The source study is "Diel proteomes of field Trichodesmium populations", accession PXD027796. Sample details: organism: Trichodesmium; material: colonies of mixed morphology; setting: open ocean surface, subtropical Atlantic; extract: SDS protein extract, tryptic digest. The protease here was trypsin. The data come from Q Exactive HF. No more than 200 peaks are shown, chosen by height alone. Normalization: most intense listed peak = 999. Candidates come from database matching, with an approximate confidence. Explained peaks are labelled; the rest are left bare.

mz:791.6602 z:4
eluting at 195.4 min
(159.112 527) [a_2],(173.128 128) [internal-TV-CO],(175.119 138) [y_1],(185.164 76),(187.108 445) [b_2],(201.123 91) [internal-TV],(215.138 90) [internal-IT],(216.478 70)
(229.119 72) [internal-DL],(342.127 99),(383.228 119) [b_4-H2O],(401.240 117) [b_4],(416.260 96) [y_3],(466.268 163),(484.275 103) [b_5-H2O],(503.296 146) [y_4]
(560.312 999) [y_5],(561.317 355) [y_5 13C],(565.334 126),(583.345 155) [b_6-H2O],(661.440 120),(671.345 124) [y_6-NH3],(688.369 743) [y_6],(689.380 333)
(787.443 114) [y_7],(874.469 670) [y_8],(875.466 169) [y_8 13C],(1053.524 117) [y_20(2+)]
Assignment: SVITTVISAADAAGRFPSTSDLESVQGSIQR, fairly high, 90%
Modified residues: none; Share of listed intensity explained: 85%